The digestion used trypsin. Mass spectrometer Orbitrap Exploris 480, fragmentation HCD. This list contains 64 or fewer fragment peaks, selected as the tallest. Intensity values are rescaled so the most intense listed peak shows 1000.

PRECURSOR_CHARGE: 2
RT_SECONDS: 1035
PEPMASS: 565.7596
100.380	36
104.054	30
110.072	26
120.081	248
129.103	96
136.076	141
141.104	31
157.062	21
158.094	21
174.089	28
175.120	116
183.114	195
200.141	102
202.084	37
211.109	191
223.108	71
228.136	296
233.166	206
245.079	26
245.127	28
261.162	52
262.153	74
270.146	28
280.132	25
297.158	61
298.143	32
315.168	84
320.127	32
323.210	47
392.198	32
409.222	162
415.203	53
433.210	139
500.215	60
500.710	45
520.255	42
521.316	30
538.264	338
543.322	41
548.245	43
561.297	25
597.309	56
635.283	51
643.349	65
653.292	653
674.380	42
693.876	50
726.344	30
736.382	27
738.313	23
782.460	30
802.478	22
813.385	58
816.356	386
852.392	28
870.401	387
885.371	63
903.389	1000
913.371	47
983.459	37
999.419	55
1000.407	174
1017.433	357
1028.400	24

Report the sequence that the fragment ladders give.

With a charge of 2+, the precursor at m/z 565.7596 amounts to 1129.505 Da as a neutral molecule.

y series, reading in from the C-terminus, initial value water plus a proton (19.018):
y1 175.120: +156.102 = R
y2 262.153: +87.033 = S
y3 409.222: +147.069 = F
y4 538.264: +129.042 = E
y5 653.292: +115.028 = D
y6 816.356: +163.064 = Y
y7 903.389: +87.033 = S
y8 1017.433: +114.044 = N
MH+ - last y ion: 113.08 = L/I

b ladder from the N-terminus, baseline proton = 1.007:
b2 228.136: +227.129 = a gap, perhaps A + R, or L/I + N, or Q + V
b3 315.168: +87.032 = S

Peptide: LNSYDEFSR | calculated mass: 1129.504 Da. Caveat: nothing in these steps tells L from I.

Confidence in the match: almost certain, 99%
Fragment assignments: imm. F = 120.081 | imm. Y = 136.076 | y1-17 = 158.094 | internal NS-28 = 174.089 | y1 = 175.120 | a2 = 200.141 | internal NS = 202.084 | b2-17 = 211.109 | b2 = 228.136 | internal DE = 245.079 | y2-17 = 245.127 | y2 = 262.153 | b3-18 = 297.158 | b3-17 = 298.143 | b3 = 315.168 | y3-17 = 392.198 | y3 = 409.222 | y8-18^2 = 500.215 | y8-17^2 = 500.710 | y4-18 = 520.255 | y4 = 538.264 | y5-18 = 635.283 | y5 = 653.292 | y6 = 816.356 | y7-18 = 885.371 | y7 = 903.389 | y8-18 = 999.419 | y8-17 = 1000.407 | y8 = 1017.433